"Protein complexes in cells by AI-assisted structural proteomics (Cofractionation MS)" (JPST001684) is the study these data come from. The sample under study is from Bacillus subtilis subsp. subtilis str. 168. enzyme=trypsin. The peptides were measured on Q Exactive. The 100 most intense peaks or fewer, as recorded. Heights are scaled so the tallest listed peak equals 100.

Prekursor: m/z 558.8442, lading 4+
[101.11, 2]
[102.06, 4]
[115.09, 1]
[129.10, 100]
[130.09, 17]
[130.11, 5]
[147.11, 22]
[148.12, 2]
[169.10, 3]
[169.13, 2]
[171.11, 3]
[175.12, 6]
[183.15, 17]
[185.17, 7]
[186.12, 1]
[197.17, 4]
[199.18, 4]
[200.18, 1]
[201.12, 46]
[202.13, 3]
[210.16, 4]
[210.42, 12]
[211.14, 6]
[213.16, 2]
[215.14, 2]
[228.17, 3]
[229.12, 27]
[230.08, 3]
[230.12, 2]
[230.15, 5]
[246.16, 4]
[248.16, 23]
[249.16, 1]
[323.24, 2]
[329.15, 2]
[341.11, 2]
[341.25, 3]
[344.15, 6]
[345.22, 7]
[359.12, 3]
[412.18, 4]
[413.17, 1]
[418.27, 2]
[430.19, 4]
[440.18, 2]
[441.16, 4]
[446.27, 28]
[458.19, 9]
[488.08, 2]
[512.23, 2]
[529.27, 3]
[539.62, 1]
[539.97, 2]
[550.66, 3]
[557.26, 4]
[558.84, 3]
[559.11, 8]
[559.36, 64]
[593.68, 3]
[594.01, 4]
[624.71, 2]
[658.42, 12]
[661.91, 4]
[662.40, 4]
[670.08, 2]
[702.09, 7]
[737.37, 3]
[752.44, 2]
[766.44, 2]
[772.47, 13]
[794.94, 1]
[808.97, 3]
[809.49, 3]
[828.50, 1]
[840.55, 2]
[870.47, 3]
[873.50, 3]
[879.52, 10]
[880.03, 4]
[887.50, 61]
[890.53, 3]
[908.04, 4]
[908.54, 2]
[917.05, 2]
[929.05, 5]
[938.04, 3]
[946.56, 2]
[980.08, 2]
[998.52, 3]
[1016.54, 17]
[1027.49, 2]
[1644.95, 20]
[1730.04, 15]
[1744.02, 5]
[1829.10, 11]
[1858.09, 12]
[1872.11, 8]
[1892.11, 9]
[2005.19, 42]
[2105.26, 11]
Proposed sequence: KVLLEGNRPATGRPVLLGITK - high, 99%
Molecular formula: C100H178N30O27 | Error: -0.0 ppm | Matched intensity: 41% | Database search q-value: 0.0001 | Source protein: DNA-directed RNA polymerase subunit beta' (rpoC, P37871) | Organism: Bacillus subtilis | Neutral mass: 2231.348 Da | Order not shown by the fragments: G6-R8, P9-R13, P14-L17
Assignments:
147.11  y1 +K
248.16  y2 +T
418.27  y4 +GI
840.55  y8
661.91  y13++
550.66  y16+++ +GNR
593.68  y17+++ +E
1892.11  y18 +L
946.56  y18++
2005.19  y19 +L
702.09  y20+++ +V
228.17  b2 +KV
341.25  b3 +L
908.04  b17++
1872.11  b18 +G
624.71  b18+++
662.40  b19+++ +I
129.10  y1-H2O
130.09  y1-NH3
230.15  y2-H2O
201.12  y4-NH3++
938.04  y18-NH3++
210.16  b2-H2O
211.14  b2-NH3
323.24  b3-H2O
101.11  a1
200.18  a2
558.84  p++++
102.06  imm. E
130.11  y1-H2O iso1
148.12  y1 iso1
249.16  y2 iso1
594.01  y17+++ iso1